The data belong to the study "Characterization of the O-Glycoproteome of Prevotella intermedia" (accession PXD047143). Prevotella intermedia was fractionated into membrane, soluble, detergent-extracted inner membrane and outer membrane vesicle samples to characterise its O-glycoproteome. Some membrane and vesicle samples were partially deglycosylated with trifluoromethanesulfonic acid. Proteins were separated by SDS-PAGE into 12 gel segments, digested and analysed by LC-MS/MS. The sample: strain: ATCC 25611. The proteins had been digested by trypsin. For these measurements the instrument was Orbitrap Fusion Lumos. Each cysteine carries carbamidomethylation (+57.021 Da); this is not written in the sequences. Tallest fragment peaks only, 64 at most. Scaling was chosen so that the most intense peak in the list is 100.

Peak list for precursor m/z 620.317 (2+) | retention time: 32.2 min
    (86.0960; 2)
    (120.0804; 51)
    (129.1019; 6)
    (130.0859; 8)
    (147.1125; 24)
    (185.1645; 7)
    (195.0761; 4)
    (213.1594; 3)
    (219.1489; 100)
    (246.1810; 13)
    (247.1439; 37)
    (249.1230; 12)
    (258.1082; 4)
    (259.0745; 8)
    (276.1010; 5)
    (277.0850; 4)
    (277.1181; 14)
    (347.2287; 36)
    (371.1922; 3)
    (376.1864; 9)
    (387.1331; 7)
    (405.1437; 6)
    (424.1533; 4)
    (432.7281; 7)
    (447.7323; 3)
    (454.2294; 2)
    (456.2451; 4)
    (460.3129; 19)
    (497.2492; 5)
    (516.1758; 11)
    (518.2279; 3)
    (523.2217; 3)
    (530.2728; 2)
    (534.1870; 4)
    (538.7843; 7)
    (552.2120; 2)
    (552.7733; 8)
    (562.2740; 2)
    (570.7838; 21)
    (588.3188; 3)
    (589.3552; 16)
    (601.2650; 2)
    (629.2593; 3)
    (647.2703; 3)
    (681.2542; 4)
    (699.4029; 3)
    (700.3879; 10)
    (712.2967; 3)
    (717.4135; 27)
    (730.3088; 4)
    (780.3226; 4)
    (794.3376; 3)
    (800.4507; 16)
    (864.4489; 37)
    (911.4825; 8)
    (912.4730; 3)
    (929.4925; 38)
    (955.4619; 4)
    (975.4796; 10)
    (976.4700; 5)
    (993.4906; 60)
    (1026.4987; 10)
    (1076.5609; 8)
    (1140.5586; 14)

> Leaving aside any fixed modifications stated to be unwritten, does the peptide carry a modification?
Yes. Mods: oxidation on M4.

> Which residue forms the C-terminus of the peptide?
Lysine, i.e. K.

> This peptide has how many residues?
Residues: 10.

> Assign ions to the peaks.
ion	m/z
Imm-L/I	86.10
Imm-F	120.08
y1-H2O	129.10
y1-NH3	130.09
y1	147.11
a2	219.15
y2	246.18
b2	247.14
int(FE-CO)	249.12
int(QE)	258.11
int(EM[+15.9949]-H2O)	259.07
int(M[+15.9949]Q)	276.10
int(EM[+15.9949])	277.09
int(FE)	277.12
y3	347.23
int(QEI)	371.19
b3	376.19
int(EM[+15.9949]Q-H2O)	387.13
int(EM[+15.9949]Q)	405.14
int(FEM[+15.9949])	424.15
y7 2+	432.73
y4	460.31
y8 2+	497.25
int(M[+15.9949]QEI)	518.23
b4	523.22
int(EM[+15.9949]QE)	534.19
y9-CH4SO 2+	538.78
int(FEM[+15.9949]Q)	552.21
y9-NH3 2+	562.27
y9 2+	570.78
precursor-CH4SO 2+	588.32
y5	589.36
y6-H2O	699.40
y6-NH3	700.39
y6	717.41
b6	780.32
y7-CH4SO	800.45
y7	864.45
y8-CH4SO	929.49
y8-H2O	975.48
y8-NH3	976.47
y8	993.49
y9-CH4SO	1076.56
y9	1140.56

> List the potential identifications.
VFEM[+15.9949]QEITVK (confident)

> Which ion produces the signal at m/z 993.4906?
m/z 993.4906 is y8: the last 8 residues (EMQEITVK), charge 1+.

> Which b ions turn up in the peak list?
b2, b3, b4 and b6.